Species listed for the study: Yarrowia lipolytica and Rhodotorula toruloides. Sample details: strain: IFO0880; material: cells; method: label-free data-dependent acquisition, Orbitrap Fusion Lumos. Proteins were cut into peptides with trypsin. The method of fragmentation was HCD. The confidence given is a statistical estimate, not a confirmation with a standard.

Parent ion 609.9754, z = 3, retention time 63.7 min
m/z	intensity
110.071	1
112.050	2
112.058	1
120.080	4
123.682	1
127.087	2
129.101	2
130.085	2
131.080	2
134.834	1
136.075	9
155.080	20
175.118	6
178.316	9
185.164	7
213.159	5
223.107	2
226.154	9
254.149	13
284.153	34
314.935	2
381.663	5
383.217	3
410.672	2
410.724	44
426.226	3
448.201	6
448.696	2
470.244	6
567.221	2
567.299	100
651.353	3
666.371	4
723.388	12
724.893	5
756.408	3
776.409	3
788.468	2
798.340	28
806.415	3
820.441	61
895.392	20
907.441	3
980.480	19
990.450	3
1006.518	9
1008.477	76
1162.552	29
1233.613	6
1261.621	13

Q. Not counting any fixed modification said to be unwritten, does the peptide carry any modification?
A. Yes, the following: acetylation on the N-terminus.

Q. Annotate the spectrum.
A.
175.118 → y1
383.217 → y3
470.244 → y4
567.299 → y5
284.153 → y5 2+
666.371 → y6
723.388 → y7
820.441 → y8
410.724 → y8 2+
651.353 → y12 2+
724.893 → y13 2+
806.415 → y14 2+
798.340 → b6
895.392 → b7
448.201 → b7 2+
1008.477 → b8
1162.552 → b10
1261.621 → b11
980.480 → a8
127.087 → int. PG-CO
155.080 → int. PG
254.149 → int. PGV
110.071 → imm(H)
120.080 → imm(F)
136.075 → imm(Y)

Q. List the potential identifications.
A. [+42.0106]-SSYFRDPLPGVPSAHR (0.99)